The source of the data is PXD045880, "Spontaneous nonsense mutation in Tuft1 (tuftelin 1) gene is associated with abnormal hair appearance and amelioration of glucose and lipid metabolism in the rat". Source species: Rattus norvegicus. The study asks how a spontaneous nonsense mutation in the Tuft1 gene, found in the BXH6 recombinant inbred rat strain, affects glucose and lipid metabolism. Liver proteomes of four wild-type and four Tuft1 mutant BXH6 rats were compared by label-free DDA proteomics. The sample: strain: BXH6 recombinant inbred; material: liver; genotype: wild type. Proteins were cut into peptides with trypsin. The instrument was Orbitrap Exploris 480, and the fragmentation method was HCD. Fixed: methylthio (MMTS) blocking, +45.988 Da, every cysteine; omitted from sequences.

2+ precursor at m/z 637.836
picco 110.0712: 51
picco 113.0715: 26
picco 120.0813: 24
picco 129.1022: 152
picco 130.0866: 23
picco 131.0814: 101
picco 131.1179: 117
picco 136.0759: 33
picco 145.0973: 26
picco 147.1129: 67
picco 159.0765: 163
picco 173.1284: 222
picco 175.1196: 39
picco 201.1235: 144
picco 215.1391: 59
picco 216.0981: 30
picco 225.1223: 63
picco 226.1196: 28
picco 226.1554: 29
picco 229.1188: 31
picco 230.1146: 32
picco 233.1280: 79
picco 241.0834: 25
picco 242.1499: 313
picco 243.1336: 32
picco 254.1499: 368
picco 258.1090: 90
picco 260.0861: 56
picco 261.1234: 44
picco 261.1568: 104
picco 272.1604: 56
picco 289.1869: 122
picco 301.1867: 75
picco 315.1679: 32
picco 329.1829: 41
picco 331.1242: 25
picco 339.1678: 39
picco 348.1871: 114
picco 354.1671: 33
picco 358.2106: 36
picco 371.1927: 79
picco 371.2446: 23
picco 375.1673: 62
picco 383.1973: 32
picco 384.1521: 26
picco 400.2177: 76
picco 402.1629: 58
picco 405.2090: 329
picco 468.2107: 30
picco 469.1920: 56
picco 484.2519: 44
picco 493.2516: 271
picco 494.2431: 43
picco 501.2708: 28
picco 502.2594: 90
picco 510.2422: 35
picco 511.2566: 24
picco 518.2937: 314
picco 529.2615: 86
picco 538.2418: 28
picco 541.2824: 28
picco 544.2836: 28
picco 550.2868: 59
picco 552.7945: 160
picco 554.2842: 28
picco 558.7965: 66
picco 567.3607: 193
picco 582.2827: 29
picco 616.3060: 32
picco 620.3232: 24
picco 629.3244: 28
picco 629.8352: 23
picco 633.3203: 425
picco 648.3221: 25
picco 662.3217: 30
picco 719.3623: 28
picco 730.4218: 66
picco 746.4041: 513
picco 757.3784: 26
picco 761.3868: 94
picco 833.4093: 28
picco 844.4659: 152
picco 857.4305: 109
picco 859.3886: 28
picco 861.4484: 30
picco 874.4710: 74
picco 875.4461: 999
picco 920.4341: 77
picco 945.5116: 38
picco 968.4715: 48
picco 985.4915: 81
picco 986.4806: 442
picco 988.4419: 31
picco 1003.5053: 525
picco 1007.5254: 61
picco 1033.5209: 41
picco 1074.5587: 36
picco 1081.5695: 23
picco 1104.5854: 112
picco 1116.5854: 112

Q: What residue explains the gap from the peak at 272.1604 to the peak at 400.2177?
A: The residue mass of glutamine (Q) is 128.0586, which matches the gap of 128.0573.

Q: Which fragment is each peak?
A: 147.1129 [y1] | 261.1568 [y2] | 348.1871 [y3] | 405.2090 [y4] | 518.2937 [y5] | 633.3203 [y6] | 746.4041 [y7] | 875.4461 [y8] | 1003.5053 [y9] | 502.2594 [y9^2] | 1116.5854 [y10] | 558.7965 [y10^2] | 159.0765 [b2] | 272.1604 [b3] | 400.2177 [b4] | 529.2615 [b5] | 757.3784 [b7] | 129.1022 [y1-H2O] | 130.0866 [y1-NH3] | 501.2708 [y5-NH3] | 857.4305 [y8-H2O] | 985.4915 [y9-H2O] | 986.4806 [y9-NH3] | 493.2516 [y9-H2O^2] | 550.2868 [y10-NH3^2] | 254.1499 [b3-H2O] | 131.0814 [a2] | 629.3244 [precursor-NH3^2] | 173.1284 [internal-SL-CO] | 201.1235 [internal-SL] | 215.1391 [internal-EL-CO] | 225.1223 [internal-EL-H2O] | 229.1188 [internal-LD] | 230.1146 [internal-QE-CO] | 242.1499 [internal-LQ] | 243.1336 [internal-EL] | 258.1090 [internal-QE] | 329.1829 [internal-SLQ] | 371.1927 [internal-LQE]

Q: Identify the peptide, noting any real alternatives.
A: ASLQELDLGSNK, almost certain, 99%

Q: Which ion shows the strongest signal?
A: The ion observed at m/z 875.4461 is y8. It represents the last 8 residues (ELDLGSNK), charge 1+.